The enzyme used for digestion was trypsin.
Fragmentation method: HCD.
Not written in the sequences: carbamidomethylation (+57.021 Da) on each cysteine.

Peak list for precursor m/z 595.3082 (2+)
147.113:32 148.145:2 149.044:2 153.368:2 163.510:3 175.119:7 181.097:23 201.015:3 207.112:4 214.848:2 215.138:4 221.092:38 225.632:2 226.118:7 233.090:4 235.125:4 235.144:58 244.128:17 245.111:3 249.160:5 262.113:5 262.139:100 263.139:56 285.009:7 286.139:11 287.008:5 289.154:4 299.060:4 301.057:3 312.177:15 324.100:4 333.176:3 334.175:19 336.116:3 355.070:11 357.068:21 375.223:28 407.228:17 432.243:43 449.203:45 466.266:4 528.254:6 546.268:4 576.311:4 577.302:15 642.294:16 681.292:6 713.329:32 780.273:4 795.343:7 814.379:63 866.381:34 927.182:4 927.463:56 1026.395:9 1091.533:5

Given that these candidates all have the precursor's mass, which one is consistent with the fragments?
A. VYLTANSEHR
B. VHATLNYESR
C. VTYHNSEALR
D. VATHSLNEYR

Candidate A. Tally of matched b and y ions: 8 for A, 1 for B, 1 for C and 1 for D.

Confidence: 0.90
Annotated peaks: {"175.119": "y(1)", "235.144": "a(2)", "263.139": "b(2)", "312.177": "y(2)", "528.254": "y(4)", "642.294": "y(5)", "713.329": "y(6)", "814.379": "y(7)", "927.463": "y(8)"}